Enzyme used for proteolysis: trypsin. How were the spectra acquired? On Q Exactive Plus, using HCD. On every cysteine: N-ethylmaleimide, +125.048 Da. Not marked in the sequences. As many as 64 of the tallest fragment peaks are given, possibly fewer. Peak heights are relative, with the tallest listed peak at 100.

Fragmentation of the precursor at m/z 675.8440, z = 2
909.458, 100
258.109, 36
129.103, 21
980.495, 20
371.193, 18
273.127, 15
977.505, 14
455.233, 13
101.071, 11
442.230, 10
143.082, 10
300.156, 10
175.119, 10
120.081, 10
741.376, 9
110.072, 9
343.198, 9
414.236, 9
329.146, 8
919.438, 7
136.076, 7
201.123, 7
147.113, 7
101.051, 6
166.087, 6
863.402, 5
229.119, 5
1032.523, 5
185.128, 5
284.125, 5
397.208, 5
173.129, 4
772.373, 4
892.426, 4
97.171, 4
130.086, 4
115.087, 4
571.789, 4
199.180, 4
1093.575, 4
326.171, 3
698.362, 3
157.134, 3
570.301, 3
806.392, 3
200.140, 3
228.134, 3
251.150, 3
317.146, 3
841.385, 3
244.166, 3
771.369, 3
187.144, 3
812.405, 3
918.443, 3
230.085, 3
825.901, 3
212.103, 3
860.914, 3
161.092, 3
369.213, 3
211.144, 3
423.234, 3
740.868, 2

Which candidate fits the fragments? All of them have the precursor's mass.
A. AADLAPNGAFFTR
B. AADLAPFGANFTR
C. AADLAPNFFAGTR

A, i.e. AADLAPNGAFFTR.

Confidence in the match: 99%
Fragment assignments: 115.09 -> a2, 120.08 -> imm F, 143.08 -> b2, 157.13 -> LA-CO internal, 175.12 -> y1, 185.13 -> LA internal, 201.12 -> DL-CO internal, 212.10 -> PN internal, 229.12 -> DL internal, 258.11 -> b3, 300.16 -> ADL internal, 343.20 -> a4, 371.19 -> b4, 397.21 -> DLAP internal, 414.24 -> a5, 423.23 -> y3, 442.23 -> b5, 455.23 -> y8(2+), 570.30 -> y4, 698.36 -> y6, 812.41 -> y7, 892.43 -> y8-NH3, 909.46 -> y8, 980.50 -> y9, 1093.58 -> y10